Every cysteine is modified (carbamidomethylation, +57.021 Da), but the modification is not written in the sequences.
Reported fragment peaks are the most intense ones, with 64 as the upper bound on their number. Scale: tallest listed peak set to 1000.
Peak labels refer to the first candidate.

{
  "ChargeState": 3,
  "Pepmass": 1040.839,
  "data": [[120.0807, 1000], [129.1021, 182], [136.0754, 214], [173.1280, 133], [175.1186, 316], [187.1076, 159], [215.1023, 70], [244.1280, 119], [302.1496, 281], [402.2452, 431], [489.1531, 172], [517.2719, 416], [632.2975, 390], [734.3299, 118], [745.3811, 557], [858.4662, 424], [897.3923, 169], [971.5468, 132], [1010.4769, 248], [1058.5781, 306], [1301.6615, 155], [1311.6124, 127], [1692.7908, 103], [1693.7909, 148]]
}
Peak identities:
175.1186 y1+ +R
402.2452 y3+ +NI
517.2719 y4+ +D
632.2975 y5+ +D
745.3811 y6+ +L
858.4662 y7+ +L
971.5468 y8+ +L
1058.5781 y9+ +S
1301.6615 y11+ +NE
1692.7908 y14+ +FDE
215.1023 b2+ +DV
734.3299 b6+
897.3923 b7+ +Y
1010.4769 b8+ +L
1311.6124 b11-H2O+
187.1076 a2+
244.1280 DK internal
120.0807 immonium F
136.0754 immonium Y
1693.7909 y14+ 13C
Candidate: DVDKEFYLFATVFDENESLLLDDNIR, confident
PTMs: none
Theoretical neutral mass: 3119.4975 Da
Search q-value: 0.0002
Protein match: Ceruloplasmin (Cp, P13635)
Position in protein: 567-592
Order not shown by the fragments: D1-V2, D3-F6, F9-V12, F13-E15, N16-E17, N24-I25

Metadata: The biological material was derived from Rattus norvegicus. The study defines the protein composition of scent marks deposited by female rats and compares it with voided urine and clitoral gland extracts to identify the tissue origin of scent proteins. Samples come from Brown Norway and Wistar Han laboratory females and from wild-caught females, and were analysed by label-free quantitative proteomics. Cleavage enzyme: trypsin.